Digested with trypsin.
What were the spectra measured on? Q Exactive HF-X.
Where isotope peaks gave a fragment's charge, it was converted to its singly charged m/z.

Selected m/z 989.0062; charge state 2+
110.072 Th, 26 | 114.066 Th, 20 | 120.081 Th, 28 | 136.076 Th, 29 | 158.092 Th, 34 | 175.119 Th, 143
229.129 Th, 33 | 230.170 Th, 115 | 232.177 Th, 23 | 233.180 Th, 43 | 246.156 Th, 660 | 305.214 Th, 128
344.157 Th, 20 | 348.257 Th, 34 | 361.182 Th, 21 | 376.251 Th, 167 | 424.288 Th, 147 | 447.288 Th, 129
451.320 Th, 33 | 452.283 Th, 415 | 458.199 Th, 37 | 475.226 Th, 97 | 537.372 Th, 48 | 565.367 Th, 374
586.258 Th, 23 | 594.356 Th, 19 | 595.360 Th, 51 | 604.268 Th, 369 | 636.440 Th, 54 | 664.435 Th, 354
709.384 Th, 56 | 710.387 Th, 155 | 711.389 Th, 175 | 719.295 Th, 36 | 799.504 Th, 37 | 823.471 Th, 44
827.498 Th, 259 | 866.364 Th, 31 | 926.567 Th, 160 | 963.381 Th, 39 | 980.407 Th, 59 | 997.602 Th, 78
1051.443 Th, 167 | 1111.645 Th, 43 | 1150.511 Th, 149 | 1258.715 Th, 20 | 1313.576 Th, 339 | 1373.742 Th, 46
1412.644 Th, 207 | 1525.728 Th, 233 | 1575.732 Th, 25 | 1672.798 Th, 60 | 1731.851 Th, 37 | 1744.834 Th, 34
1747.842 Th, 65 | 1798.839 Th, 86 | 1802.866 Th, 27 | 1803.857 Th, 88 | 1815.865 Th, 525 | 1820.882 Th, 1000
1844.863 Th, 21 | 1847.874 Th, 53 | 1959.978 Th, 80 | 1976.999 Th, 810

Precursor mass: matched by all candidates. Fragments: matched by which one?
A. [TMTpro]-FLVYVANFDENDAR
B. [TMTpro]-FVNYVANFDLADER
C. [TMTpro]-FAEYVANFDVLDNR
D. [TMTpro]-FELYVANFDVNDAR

A

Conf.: 99%
Interpreted peaks:
imm(F) 120.081
imm(Y) 136.076
y1-NH3 158.092
y1 175.119
y2-NH3 229.129
y2 246.156
intact tag 305.214
y3-NH3 344.157
y3 361.182
a1 424.288
b1 452.283
y4-NH3 458.199
y4 475.226
a2 537.372
b2 565.367
y5-H2O 586.258
y5 604.268
a3 636.440
b3 664.435
y6 719.295
a4 799.504
b4 827.498
y7 866.364
b5 926.567
y8-NH3 963.381
y8 980.407
b6 997.602
y9 1051.443
b7 1111.645
y10 1150.511
b8 1258.715
y11 1313.576
b9 1373.742
y12 1412.644
y13 1525.728
b12 1731.851
p 1976.999